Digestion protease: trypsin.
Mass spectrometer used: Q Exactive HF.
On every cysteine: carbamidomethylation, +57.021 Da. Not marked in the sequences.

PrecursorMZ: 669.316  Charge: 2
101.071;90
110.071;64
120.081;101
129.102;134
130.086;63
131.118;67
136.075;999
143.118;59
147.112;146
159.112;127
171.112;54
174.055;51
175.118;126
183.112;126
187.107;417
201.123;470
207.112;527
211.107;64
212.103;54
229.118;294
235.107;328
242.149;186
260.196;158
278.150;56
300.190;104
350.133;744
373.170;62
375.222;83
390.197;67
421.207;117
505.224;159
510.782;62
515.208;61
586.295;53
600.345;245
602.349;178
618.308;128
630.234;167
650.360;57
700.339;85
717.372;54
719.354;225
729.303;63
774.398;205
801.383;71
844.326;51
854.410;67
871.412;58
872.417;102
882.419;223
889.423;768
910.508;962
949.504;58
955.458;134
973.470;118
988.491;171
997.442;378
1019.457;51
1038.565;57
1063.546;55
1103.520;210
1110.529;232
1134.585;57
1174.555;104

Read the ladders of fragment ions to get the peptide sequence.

For precursor m/z 669.316 and charge 2+: neutral mass 1336.617 Da.

y series (read from the C-terminus; start 19.018, water plus a proton):
y1 147.112: +128.094 = K
y2 260.196: +113.084 = L/I
y3 375.222: +115.026 = D
y ion 602.349: +227.127 = possibly A + R, or L/I + N, or Q + V (order not shown)
y ion 717.372: +115.023 = D
y ion 774.398: +57.026 = G
y ion 889.423: +115.025 = a gap consistent with D
y ion 988.491: +99.068 = V
y ion 1103.520: +115.029 = D
y ion 1174.555: +71.035 = A
The whole peptide (MH+) lies 163.07 above the last y ion, matching Y

In the b series, reading runs from the N-terminus and begins at a proton (1.007):
b2 235.107: +234.100 = possibly A + Y, or F + S, or H + P (order not shown)
b3 350.133: +115.026 = D

Together the steps give YADV[115.025]GD[227.127]DLK, with each open stretch written as its mass. Any L could be I.

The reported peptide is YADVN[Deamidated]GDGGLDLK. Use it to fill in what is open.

- N[Deamidated]: calculated 115.027, observed 115.025
- GGL: calculated 227.127, observed 227.127
Calculated mass 1336.615 Da; observed 1336.617 Da.

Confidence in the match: 0.99
Annotation:
mz,ion
129.10,y1-H2O
130.09,y1-NH3
136.08,Imm-Y
143.12,GL-CO internal
147.11,y1
171.11,GL internal
201.12,LD-CO internal
207.11,a2
229.12,LD internal
235.11,b2
260.20,y2
350.13,b3
375.22,y3
602.35,y6
717.37,y7
774.40,y8
871.41,y9-H2O
889.42,y9
988.49,y10
1103.52,y11
1174.56,y12